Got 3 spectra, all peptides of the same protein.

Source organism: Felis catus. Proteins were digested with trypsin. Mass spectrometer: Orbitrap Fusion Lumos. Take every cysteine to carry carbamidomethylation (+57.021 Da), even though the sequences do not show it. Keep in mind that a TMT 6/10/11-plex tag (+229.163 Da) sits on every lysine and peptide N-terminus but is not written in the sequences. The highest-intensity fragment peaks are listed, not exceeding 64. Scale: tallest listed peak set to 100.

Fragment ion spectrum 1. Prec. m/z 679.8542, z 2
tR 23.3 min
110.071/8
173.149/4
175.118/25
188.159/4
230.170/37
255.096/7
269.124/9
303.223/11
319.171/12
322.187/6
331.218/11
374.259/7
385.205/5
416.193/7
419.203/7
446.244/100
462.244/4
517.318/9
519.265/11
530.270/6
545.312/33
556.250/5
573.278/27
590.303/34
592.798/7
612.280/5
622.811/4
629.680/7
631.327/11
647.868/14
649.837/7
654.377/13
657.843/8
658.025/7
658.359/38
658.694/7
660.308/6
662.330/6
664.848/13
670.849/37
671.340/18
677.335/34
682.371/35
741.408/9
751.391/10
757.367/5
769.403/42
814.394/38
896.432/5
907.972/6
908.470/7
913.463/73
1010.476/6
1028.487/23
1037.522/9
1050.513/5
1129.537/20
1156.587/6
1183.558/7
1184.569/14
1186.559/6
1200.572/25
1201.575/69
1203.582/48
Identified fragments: {"110.071": "imm H", "175.118": "y(1)+", "230.170": "tag ion", "269.124": "int. PGN", "303.223": "a(1)+", "322.187": "y(2)+", "331.218": "b(1)+", "385.205": "b(5)++", "416.193": "int. PGNF", "419.203": "y(3)-NH3+", "446.244": "b(2)+", "462.244": "b(7)++", "517.318": "a(3)+", "519.265": "b(8)++", "545.312": "b(3)+", "573.278": "y(5)-NH3+", "590.303": "y(5)+", "592.798": "b(9)++", "654.377": "a(4)+", "660.308": "y(6)-NH3+", "670.849": "prec-H2O++", "671.340": "prec-NH3++", "677.335": "y(6)+", "682.371": "b(4)+", "741.408": "a(5)+", "751.391": "b(5)-H2O+", "769.403": "b(5)+", "814.394": "y(7)+", "896.432": "y(8)-NH3+", "913.463": "y(8)+", "1010.476": "y(9)-H2O+", "1028.487": "y(9)+", "1037.522": "b(8)+"}
Peptide: TDVHSPGNFR 0.99

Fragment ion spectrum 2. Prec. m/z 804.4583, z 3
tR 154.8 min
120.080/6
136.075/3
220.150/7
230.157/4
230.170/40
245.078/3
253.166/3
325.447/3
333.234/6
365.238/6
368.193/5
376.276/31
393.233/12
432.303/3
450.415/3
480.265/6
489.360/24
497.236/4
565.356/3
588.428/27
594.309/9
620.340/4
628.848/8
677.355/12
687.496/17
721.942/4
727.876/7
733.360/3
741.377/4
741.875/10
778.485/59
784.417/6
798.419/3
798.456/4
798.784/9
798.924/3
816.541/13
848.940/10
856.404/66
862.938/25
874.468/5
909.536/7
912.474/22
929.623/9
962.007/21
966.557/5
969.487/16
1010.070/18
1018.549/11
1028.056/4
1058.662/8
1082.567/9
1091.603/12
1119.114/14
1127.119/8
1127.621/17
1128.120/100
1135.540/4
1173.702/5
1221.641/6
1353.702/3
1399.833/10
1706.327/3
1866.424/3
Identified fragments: {"120.080": "imm F", "136.075": "imm Y", "230.170": "tag ion", "245.078": "int. DE", "365.238": "a(1)+", "376.276": "y(1)+", "393.233": "b(1)+", "480.265": "b(2)+", "489.360": "y(2)+", "588.428": "y(3)+", "594.309": "b(3)+", "677.355": "b(9)++", "687.496": "y(4)+", "721.942": "y(10)++", "733.360": "b(10)-NH3++", "741.377": "b(4)+", "741.875": "b(10)++", "778.485": "y(11)++", "798.419": "b(11)++", "798.456": "prec-H2O+++", "798.784": "prec-NH3+++", "798.924": "b(11)++ M+1", "816.541": "y(5)+", "856.404": "b(5)+", "862.938": "b(12)++", "909.536": "y(13)++", "912.474": "b(13)++", "929.623": "y(6)+", "962.007": "b(14)++", "966.557": "y(14)++", "969.487": "b(6)+", "1010.070": "y(15)++", "1018.549": "b(15)++", "1058.662": "y(7)+", "1082.567": "b(7)+", "1173.702": "y(8)+", "1221.641": "b(8)-NH3+", "1353.702": "b(9)+"}
Peptide: YSNFDILRDELEVVLK 0.99

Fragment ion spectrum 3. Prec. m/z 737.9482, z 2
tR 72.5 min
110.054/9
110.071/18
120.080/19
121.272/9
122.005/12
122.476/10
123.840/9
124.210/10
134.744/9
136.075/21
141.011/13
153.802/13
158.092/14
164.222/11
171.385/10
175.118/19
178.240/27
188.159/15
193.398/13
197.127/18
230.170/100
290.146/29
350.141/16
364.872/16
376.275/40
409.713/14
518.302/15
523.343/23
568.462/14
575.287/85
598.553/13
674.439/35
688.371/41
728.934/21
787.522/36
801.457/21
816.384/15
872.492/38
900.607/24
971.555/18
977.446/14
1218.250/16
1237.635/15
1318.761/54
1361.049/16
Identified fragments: {"230.170": "tag ion", "376.275": "y(1)+", "575.287": "b(3)+", "674.439": "y(4)+", "688.371": "b(4)+", "787.522": "y(5)+", "801.457": "b(5)+", "872.492": "b(6)+", "900.607": "y(6)+", "971.555": "b(7)+"}
Peptide: TEDIIAVQK 0.99

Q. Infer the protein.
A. Neprilysin (MME, A0ABI7WS94).

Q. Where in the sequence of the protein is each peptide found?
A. YSNFDILRDELEVVLK (103-118), TEDIIAVQK (126-134), TDVHSPGNFR (708-717).

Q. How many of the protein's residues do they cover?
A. A total of 35 of 749 residues (5%).